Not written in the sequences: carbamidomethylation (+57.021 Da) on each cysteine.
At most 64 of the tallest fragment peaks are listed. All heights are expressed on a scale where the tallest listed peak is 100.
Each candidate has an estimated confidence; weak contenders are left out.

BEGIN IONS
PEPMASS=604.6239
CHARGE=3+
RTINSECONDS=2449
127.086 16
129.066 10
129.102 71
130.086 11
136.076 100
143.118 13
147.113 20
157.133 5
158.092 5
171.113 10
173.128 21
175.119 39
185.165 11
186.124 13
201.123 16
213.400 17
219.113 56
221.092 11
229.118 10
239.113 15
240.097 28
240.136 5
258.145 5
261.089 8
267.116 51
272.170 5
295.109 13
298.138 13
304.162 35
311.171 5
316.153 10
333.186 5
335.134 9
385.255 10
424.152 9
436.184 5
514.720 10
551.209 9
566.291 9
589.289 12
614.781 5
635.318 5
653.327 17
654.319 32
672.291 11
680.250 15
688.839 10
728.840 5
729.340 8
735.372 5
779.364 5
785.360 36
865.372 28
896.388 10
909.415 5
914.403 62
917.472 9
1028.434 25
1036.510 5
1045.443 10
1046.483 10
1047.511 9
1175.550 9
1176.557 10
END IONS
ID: QQVIDSLYGKEDCEK, high, 99%
Mass error: +5.0 ppm | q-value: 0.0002 | Stretches of unproven order: Q1-V3, S6-L7, G9-K10, C13-E14
Fragment ions: 136.08 -> immonium Y | 129.10 -> y1-18 | 654.32 -> b6-17 | 865.37 -> y7 | 240.10 -> b2-17 | 1028.43 -> y8 | 147.11 -> y1 | 653.33 -> b6-18 | 680.25 -> y5 | 239.11 -> b2-18 | 298.14 -> internal IDS-18 | 130.09 -> y1-17 | 672.29 -> y11^2 | 688.84 -> b12^2 | 514.72 -> y8^2 | 316.15 -> internal IDS | 566.29 -> b5-18 | 551.21 -> y4 | 729.34 -> y12^2 13C | 614.78 -> y10^2 | 728.84 -> y12^2 | 436.18 -> y3 | 258.15 -> y2-18

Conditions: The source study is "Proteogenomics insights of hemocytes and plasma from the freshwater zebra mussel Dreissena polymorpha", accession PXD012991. Taxon: Dreissena polymorpha. Proteins were subjected to digestion with trypsin. The mass spectrometer used for acquisition was Q Exactive.